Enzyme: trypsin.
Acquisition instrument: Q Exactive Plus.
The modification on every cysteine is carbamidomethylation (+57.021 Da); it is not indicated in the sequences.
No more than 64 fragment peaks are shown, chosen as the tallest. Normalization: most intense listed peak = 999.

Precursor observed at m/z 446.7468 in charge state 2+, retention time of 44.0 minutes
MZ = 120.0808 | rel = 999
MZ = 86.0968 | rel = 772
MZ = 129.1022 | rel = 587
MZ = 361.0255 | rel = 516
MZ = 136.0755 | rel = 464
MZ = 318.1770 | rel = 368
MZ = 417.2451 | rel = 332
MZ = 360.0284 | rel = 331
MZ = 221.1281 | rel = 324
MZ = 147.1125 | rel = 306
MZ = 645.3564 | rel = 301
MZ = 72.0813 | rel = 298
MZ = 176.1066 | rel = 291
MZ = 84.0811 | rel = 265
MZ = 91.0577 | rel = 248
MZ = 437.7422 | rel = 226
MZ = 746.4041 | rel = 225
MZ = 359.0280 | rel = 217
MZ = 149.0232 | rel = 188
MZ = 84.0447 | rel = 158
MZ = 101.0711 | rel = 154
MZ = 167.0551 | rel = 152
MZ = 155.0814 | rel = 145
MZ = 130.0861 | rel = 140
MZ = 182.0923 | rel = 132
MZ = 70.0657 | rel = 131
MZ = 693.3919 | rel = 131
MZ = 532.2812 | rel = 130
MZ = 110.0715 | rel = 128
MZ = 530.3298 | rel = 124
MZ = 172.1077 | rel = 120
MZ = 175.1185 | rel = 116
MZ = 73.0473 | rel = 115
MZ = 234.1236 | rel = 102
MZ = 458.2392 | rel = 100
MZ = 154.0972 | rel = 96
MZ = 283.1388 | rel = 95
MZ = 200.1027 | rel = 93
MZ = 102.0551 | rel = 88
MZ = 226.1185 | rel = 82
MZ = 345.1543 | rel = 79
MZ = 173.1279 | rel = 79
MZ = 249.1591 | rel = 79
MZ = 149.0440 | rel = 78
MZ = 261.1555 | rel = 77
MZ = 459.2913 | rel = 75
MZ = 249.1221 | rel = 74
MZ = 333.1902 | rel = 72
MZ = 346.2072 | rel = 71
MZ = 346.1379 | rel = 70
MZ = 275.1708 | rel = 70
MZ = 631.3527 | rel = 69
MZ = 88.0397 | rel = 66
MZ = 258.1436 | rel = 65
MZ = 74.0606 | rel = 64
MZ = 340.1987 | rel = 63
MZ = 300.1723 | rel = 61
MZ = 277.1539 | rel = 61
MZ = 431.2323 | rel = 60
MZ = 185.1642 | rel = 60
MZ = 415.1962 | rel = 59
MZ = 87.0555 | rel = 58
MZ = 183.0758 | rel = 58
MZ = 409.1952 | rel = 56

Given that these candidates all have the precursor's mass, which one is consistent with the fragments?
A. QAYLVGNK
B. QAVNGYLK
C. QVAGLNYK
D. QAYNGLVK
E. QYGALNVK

Answer: A (QAYLVGNK).

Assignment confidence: very strong
Matched peaks:
y1: 147.11
y2: 261.16
y3: 318.18
y4: 417.25
y5: 530.33
y6: 693.39
b2: 200.10
y1-H2O: 129.10
y1-NH3: 130.09
b2-H2O: 182.09
b2-NH3: 183.08
b3-H2O: 345.15
b3-NH3: 346.14
b4-H2O: 458.24
a1: 101.07
a2: 172.11
precursor-H2O(2+): 437.74
imm. V: 72.08
imm. Q-NH3: 84.04
imm. K-NH3: 84.08
imm. L/I: 86.10
imm. N: 87.06
imm. Y: 136.08